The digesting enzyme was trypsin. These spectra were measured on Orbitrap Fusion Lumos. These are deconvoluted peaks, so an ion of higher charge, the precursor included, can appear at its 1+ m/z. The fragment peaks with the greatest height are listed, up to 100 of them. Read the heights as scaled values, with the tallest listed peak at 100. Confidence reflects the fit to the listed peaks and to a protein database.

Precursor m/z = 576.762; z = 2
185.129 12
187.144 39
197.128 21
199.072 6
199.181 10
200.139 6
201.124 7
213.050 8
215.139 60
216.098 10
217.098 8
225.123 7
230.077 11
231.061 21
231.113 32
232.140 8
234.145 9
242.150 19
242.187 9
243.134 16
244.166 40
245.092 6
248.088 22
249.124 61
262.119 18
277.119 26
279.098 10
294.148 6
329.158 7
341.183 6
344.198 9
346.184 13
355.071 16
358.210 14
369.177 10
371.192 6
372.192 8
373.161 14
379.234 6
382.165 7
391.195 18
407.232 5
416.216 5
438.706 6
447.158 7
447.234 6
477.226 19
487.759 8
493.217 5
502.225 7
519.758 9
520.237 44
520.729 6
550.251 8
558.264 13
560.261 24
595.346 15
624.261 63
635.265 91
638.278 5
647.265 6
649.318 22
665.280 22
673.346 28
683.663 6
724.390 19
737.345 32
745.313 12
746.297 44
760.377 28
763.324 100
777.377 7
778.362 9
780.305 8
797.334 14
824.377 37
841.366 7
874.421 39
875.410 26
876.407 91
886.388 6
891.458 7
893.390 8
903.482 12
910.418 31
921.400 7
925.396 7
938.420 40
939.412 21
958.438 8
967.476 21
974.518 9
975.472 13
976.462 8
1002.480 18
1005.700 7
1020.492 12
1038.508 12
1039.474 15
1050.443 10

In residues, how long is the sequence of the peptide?
9 residues in total.

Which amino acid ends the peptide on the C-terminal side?
R, that is, arginine.

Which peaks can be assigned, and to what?
* 391.195 = y3+
* 520.237 = y4+
* 635.265 = y5+
* 763.324 = y6+
* 382.165 = y6++
* 876.407 = y7+
* 438.706 = y7++
* 277.119 = b2+
* 502.225 = y4-H2O+
* 746.297 = y6-NH3+
* 373.161 = y6-H2O++
* 372.192 = b3-H2O+
* 745.313 = b6-NH3+
* 249.124 = a2+

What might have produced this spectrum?
EFLQDESER (confidence 99%)

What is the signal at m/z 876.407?
The peak at m/z 876.407 comes from y7+, that is, the last 7 residues (LQDESER), charge 1+.